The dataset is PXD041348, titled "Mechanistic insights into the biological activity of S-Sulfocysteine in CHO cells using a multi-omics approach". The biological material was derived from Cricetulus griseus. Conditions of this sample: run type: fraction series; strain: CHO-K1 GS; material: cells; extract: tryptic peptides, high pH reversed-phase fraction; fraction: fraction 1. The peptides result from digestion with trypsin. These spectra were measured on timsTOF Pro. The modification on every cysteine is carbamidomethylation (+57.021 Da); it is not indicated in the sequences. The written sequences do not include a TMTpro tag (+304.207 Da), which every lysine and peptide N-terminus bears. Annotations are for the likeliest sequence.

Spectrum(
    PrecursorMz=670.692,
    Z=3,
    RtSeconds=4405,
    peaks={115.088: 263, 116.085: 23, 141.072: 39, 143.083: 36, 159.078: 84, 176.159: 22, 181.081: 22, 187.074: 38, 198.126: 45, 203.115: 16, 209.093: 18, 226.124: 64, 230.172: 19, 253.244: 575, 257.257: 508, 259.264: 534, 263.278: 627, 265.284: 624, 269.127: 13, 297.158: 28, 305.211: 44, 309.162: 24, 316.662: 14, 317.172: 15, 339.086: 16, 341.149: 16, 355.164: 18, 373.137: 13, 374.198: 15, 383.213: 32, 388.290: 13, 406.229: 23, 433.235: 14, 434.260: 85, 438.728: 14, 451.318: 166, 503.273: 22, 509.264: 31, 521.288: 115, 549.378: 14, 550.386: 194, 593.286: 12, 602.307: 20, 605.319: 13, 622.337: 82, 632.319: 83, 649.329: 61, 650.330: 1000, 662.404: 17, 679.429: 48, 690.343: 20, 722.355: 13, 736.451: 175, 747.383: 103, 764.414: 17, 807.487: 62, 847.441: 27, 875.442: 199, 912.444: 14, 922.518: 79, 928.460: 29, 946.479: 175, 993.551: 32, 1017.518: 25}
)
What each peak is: 451.318 (y1+ +K), 550.386 (y2+ +V), 679.429 (y3+ +E), 736.451 (y4+ +G), 807.487 (y5+ +A), 922.518 (y6+ +D), 993.551 (y7+ +A), 434.260 (b1+ +E), 521.288 (b2+ +S), 650.330 (b3+ +E), 747.383 (b4+ +P), 875.442 (b5+ +Q), 946.479 (b6+ +A), 1017.518 (b7+ +A), 662.404 (y3-NH3+), 503.273 (b2-H2O+), 632.319 (b3-H2O+), 928.460 (b6-H2O+), 622.337 (a3+), 847.441 (a5+), 373.137 (internal-DAGE), 305.211 (cleaved tag)
Proposed peptides:
1. ESEPQAAADAGEVK (confident)
Modified residues: only the fixed ones
Bond coverage: 13 of 13